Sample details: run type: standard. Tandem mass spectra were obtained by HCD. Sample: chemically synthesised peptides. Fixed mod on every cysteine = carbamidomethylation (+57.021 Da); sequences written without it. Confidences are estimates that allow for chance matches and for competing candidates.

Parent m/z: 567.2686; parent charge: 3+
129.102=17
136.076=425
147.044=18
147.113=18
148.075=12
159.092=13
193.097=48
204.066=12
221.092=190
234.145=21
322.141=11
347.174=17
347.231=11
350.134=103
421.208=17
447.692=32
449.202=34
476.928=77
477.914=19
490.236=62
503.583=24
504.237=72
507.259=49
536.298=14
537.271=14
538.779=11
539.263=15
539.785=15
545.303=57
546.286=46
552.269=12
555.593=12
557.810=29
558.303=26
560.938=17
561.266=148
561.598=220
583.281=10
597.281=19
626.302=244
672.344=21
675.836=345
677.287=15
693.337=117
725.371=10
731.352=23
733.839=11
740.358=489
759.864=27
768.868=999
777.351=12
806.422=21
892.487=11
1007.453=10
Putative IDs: {"YGEVCRELWCLSK": "high"}
Mods: only the fixed ones | Cleavages seen: 11 of 12 | Order not fixed by the main ion series: R6-E7
Assigned peaks:
129.102=17 = y_1-H2O
136.076=425 = imm(Y)
147.044=18 = n/a
147.113=18 = y_1
148.075=12 = n/a
159.092=13 = imm(W)
193.097=48 = a_2
204.066=12 = n/a
221.092=190 = b_2
234.145=21 = y_2
322.141=11 = a_3
347.174=17 = y_5 2+
347.231=11 = y_3
350.134=103 = b_3
421.208=17 = a_4
447.692=32 = b_7 2+
449.202=34 = b_4
476.928=77 = n/a
477.914=19 = n/a
490.236=62 = y_4-NH3
503.583=24 = n/a
504.237=72 = b_8 2+
507.259=49 = y_4
536.298=14 = n/a
537.271=14 = n/a
538.779=11 = n/a
539.263=15 = n/a
539.785=15 = n/a
545.303=57 = n/a
546.286=46 = y_8 2+
552.269=12 = n/a
555.593=12 = n/a
557.810=29 = n/a
558.303=26 = n/a
560.938=17 = n/a
561.266=148 = parent-H2O 3+
561.598=220 = parent-NH3 3+
583.281=10 = n/a
597.281=19 = n/a
626.302=244 = y_9 2+
672.344=21 = n/a
675.836=345 = y_10 2+
677.287=15 = b_10 2+
693.337=117 = y_5
725.371=10 = n/a
731.352=23 = y_11-H2O 2+
733.839=11 = n/a
740.358=489 = y_11 2+
759.864=27 = y_12-H2O 2+
768.868=999 = y_12 2+
777.351=12 = b_12 2+
806.422=21 = y_6
892.487=11 = n/a
1007.453=10 = b_8